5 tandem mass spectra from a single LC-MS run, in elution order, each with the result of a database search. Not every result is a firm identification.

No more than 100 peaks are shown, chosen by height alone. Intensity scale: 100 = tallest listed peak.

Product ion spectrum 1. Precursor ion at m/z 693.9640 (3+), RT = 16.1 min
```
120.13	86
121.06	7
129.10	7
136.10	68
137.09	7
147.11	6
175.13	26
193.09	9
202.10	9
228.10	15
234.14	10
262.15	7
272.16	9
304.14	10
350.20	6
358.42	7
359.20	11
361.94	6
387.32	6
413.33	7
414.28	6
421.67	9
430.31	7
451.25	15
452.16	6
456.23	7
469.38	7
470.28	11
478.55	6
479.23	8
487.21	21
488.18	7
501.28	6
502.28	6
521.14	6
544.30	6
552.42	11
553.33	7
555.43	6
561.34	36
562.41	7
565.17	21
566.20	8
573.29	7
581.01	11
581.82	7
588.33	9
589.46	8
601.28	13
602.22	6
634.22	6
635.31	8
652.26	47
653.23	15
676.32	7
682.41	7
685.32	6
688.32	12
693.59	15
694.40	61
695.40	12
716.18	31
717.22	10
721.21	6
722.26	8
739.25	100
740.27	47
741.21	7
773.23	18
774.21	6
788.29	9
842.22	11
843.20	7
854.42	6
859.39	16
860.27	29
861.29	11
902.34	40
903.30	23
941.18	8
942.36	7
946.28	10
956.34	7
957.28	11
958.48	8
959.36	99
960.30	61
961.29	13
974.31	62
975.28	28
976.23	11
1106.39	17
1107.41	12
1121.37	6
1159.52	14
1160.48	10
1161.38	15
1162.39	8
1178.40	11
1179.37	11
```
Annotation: 175.13 -> y1 +R, 304.14 -> y2 +E, 451.25 -> y3 +F, 565.17 -> y4 +N, 652.26 -> y5 +S, 739.25 -> y6 +S, 902.34 -> y7 +Y, 959.36 -> y8 +G, 1106.39 -> y9 +F, 272.16 -> b2 +RD, 487.21 -> b4 +SQ, 601.28 -> b5 +N, 716.18 -> b6 +N[Deamidated], 773.23 -> b7 +G, 860.27 -> b8 +S, 974.31 -> b9 +N, 1121.37 -> b10 +F, 561.34 -> b10²⁺, 1178.40 -> b11 +G, 634.22 -> y5-H2O, 721.21 -> y6-H2O, 722.26 -> y6-NH3, 788.29 -> y14-H2O²⁺, 842.22 -> b8-H2O, 956.34 -> b9-H2O, 957.28 -> b9-NH3, 1161.38 -> b11-NH3, 129.10 -> a1, 120.13 -> imm F, 136.10 -> imm Y, 452.16 -> y3+i, 488.18 -> b4+i, 566.20 -> y4+i, 602.22 -> b5+i, 653.23 -> y5+i, 717.22 -> b6+i, 774.21 -> b7+i, 903.30 -> y7+i, 960.30 -> y8+i, 975.28 -> b9+i, 1107.41 -> y9+i, 1162.39 -> b11-NH3+i
Proposed peptide: RDSQNN[Deamidated]GSNFGYSSNFER
Estimated confidence: 0.95
Competing matches: none in contention
PTMs: deamidation on N6
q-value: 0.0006
Organism: Drosophila melanogaster
Order not shown by the fragments: R1-D2, S3-Q4

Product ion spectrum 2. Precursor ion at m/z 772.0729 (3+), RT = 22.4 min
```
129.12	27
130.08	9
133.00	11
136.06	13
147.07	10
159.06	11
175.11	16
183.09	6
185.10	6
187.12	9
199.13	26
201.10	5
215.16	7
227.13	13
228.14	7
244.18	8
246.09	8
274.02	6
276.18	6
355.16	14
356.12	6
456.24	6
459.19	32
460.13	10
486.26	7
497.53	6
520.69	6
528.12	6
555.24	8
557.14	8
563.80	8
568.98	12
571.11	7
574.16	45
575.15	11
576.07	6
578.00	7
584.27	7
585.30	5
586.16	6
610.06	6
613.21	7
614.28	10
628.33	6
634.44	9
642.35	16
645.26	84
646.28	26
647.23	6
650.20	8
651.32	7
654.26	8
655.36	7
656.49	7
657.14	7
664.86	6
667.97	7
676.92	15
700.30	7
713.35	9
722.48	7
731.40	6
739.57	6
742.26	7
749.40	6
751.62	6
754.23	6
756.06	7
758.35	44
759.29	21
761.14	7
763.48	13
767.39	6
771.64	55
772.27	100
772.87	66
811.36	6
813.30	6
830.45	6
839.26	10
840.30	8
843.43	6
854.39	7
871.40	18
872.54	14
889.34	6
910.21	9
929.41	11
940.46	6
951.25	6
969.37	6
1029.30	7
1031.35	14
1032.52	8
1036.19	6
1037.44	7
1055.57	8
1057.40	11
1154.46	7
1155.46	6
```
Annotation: 175.11 -> y1 +R, 459.19 -> y4 +GVQ, 574.16 -> y5 +N[Deamidated], 645.26 -> y6 +A, 758.35 -> y7 +I, 871.40 -> y8 +L, 1031.35 -> y9 +C[Carbamidomethyl], 654.26 -> y18³⁺, 227.13 -> b2 +II, 355.16 -> b3 +Q, 1055.57 -> b10, 1154.46 -> b11 +V, 578.00 -> b11²⁺, 642.35 -> b12²⁺ +E, 722.48 -> b13²⁺ +C[Carbamidomethyl], 628.33 -> y6-NH3, 854.39 -> y8-NH3, 700.30 -> y13-H2O²⁺, 568.98 -> b11-H2O²⁺, 713.35 -> b13-H2O²⁺, 199.13 -> a2, 940.46 -> a9, 460.13 -> y4+i, 575.15 -> y5+i, 646.28 -> y6+i, 759.29 -> y7+i, 1032.52 -> y9+i, 1155.46 -> b11+i
Proposed peptide: IIQSEKPTASVEC[Carbamidomethyl]LIAN[Deamidated]GVQR
Estimated confidence: 0.95
Competing matches: none in contention
PTMs: carbamidomethylation on C13 and deamidation on N17
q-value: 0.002
Order not shown by the fragments: S4-S10, G18-Q20

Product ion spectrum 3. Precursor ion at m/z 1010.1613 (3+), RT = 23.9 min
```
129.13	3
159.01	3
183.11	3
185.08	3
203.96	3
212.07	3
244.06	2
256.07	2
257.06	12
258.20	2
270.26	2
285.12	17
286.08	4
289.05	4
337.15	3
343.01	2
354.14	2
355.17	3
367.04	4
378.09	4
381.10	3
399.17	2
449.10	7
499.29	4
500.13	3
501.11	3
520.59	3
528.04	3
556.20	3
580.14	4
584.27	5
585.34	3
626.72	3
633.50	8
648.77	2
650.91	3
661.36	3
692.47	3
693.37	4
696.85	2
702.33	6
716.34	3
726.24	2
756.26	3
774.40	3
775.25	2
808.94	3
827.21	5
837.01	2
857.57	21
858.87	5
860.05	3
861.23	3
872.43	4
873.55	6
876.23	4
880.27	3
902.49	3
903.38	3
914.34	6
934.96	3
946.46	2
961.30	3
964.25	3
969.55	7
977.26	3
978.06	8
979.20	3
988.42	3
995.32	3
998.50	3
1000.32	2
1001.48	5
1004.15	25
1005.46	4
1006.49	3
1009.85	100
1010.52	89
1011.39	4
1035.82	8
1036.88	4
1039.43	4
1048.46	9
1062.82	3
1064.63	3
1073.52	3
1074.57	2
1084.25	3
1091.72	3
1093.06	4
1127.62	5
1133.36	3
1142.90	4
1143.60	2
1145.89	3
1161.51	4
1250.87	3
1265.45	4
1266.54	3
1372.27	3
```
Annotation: 289.05 -> y3 +GGR, 584.27 -> y6 +PVV, 902.49 -> y9 +FGN, 1039.43 -> y10 +H, 1265.45 -> y12 +PE, 633.50 -> y12²⁺, 808.94 -> y15²⁺ +LTH, 857.57 -> y16²⁺ +P, 978.06 -> y18²⁺ +QL, 1035.82 -> y19²⁺ +D, 1250.87 -> y23²⁺, 1372.27 -> y25²⁺ +NE, 285.12 -> b2 +HF, 399.17 -> b3 +N, 528.04 -> b4 +E, 1073.52 -> b9, 381.10 -> b3-H2O, 726.24 -> b6-H2O, 827.21 -> b7-H2O, 257.06 -> a2, 1004.15 -> parent-H2O³⁺, 903.38 -> y9+i, 1074.57 -> b9+i, 1266.54 -> y12+i
Proposed peptide: HFNESETLDQLPLTHPEHFGNPVVGGR picked at isotope +1
Estimated confidence: 0.98
Competing matches: none in contention
PTMs: none
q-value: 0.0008
Organism: Drosophila melanogaster
Order not shown by the fragments: H1-F2, S5-L8, Q10-L11, L13-H15, P16-E17, F19-N21, P22-V24, G25-R27

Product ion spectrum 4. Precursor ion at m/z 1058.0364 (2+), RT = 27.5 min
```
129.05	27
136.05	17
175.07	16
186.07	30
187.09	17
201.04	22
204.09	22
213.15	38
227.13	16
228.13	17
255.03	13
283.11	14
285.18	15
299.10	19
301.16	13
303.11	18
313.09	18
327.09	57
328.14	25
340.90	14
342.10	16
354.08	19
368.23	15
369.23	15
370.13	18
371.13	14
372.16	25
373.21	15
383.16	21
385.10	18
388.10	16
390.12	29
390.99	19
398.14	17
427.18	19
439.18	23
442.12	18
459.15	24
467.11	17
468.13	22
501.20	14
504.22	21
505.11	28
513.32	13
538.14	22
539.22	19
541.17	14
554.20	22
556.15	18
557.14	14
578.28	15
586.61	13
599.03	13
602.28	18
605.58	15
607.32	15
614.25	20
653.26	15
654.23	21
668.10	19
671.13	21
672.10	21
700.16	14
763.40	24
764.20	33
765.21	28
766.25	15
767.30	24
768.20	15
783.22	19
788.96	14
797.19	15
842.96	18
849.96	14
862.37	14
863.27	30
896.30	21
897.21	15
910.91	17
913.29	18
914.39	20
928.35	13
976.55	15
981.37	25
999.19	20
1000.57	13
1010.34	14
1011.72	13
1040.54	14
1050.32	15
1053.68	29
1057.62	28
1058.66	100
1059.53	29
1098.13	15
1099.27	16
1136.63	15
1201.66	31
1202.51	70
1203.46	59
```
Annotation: 204.09 -> y2 +GK, 303.11 -> y3 +V, 390.12 -> y4 +S, 505.11 -> y5 +N[Deamidated], 764.20 -> y7 +C[Carbamidomethyl]V, 863.27 -> y8 +V, 976.55 -> y9 +L, 1202.51 -> y11 +PE, 213.15 -> b2 +VL, 327.09 -> b3 +N, 398.14 -> b4 +A, 556.15 -> b6 +SA, 671.13 -> b7 +D, 913.29 -> b9 +IE, 1010.34 -> b10 +P, 129.05 -> y1-H2O, 186.07 -> y2-H2O, 467.11 -> b5-H2O, 468.13 -> b5-NH3, 538.14 -> b6-H2O, 653.26 -> b7-H2O, 654.23 -> b7-NH3, 767.30 -> b8-NH3, 896.30 -> b9-NH3, 299.10 -> a3, 370.13 -> a4, 768.20 -> b8-NH3+i, 897.21 -> b9-NH3+i, 1203.46 -> y11+i
Proposed peptide: VLNASADIEPELVC[Carbamidomethyl]VN[Deamidated]SVGK
Estimated confidence: 0.98
Competing matches: none in contention
PTMs: carbamidomethylation on C14 and deamidation on N16
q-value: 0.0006
Organism: Drosophila melanogaster
Order not shown by the fragments: V1-L2, S5-A6, I8-E9, C14-V15, G19-K20

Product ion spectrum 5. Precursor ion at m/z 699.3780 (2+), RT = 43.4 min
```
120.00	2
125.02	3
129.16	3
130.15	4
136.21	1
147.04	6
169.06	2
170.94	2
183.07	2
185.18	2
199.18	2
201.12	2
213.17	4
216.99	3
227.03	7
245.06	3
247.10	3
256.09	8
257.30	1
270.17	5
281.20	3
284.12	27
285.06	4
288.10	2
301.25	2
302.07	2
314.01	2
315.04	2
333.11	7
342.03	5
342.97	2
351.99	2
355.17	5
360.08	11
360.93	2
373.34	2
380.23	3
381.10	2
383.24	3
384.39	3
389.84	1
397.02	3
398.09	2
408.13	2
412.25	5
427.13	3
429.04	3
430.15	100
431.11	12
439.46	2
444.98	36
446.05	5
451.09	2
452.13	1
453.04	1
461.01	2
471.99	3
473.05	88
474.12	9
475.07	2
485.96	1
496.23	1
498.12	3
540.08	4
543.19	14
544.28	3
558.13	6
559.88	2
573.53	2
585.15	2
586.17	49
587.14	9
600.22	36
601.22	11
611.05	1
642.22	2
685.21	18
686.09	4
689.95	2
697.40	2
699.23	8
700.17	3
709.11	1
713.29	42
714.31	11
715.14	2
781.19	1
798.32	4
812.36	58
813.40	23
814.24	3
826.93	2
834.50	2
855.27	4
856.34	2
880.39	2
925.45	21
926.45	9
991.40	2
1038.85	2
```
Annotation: 147.04 -> y1 +K, 333.11 -> y2 +W, 430.15 -> y3 +P, 543.19 -> y4 +L, 600.22 -> y5 +G, 713.29 -> y6 +L, 812.36 -> y7 +V, 925.45 -> y8 +I, 245.06 -> b2 +C[Pyro-carbamidomethyl]T, 360.08 -> b3 +D, 473.05 -> b4 +L, 586.17 -> b5 +I, 685.21 -> b6 +V, 798.32 -> b7 +L, 855.27 -> b8 +G, 315.04 -> y2-H2O, 227.03 -> b2-H2O, 342.03 -> b3-H2O, 216.99 -> a2, 444.98 -> a4, 558.13 -> a5, 360.93 -> b3+i, 431.11 -> y3+i, 474.12 -> b4+i, 544.28 -> y4+i, 587.14 -> b5+i, 601.22 -> y5+i, 686.09 -> b6+i, 714.31 -> y6+i, 813.40 -> y7+i, 856.34 -> b8+i, 926.45 -> y8+i
Proposed peptide: C[Pyro-carbamidomethyl]TDLIVLGLPWK
Estimated confidence: 0.75
Competing matches: none in contention

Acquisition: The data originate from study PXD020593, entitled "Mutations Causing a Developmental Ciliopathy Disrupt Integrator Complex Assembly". Organisms in this study: Drosophila melanogaster and Homo sapiens. Experimental condition: strain: S2. Peptides were produced with trypsin as the protease. MS/MS acquired on Orbitrap Fusion. The fragment scans are low resolution (about ±0.5 m/z).